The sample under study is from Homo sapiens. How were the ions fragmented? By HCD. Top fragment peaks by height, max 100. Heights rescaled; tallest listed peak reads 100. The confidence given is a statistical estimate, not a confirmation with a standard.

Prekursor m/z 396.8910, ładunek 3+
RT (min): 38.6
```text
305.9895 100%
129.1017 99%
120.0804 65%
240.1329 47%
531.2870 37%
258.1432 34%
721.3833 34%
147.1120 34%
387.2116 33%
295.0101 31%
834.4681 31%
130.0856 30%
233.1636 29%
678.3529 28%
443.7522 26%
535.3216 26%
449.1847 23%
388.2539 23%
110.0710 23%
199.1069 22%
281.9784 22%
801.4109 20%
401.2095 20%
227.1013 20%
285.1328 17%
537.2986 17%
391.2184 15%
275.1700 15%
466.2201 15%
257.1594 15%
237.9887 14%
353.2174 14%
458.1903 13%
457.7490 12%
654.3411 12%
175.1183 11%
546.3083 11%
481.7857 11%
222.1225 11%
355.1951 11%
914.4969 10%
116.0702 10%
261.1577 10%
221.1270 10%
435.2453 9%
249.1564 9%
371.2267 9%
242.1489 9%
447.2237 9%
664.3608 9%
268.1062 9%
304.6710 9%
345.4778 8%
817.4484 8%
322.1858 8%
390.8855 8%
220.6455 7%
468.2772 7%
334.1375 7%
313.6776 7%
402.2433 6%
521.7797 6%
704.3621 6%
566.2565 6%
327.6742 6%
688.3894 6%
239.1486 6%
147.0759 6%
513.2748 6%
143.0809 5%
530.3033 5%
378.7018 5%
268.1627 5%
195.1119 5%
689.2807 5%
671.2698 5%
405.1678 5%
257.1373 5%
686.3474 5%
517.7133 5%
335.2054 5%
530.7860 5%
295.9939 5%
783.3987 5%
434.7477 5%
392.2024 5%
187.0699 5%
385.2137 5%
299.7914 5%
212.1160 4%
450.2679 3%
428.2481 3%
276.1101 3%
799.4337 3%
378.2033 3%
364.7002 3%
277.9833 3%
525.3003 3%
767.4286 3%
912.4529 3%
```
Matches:
1) PEKLGEFLQK 0.99
Modified residues: none | Error: -3.2 ppm | Explained intensity: 48% | Residues whose order the peaks leave open: none
Annotated peaks: y(1) (147.1120) | y(2) (275.1700) | y(3) (388.2539) | y(4) (535.3216) | y(4)(2+) (268.1627) | y(5) (664.3608) | y(6) (721.3833) | y(7) (834.4681) | y(8)(2+) (481.7857) | y(9)(2+) (546.3083) | b(2) (227.1013) | b(3) (355.1951) | b(4) (468.2772) | b(5) (525.3003) | b(6) (654.3411) | b(6)(2+) (327.6742) | b(7) (801.4109) | b(7)(2+) (401.2095) | b(8) (914.4969) | b(8)(2+) (457.7490) | b(9)(2+) (521.7797) | y(1)-H2O (129.1017) | y(1)-NH3 (130.0856) | y(2)-H2O (257.1594) | y(2)-NH3 (258.1432) | y(3)-NH3 (371.2267) | y(6)-NH3 (704.3621) | y(7)-NH3 (817.4484) | y(9)-H2O(2+) (537.2986) | b(4)-H2O (450.2679) | b(7)-H2O (783.3987) | b(7)-H2O(2+) (392.2024) | a(2) (199.1069) | precursor-H2O(3+) (390.8855) | precursor-NH3(3+) (391.2184) | int GEF (334.1375) | int EKLG (428.2481) | int LGEF (447.2237) | immonium F (120.0804)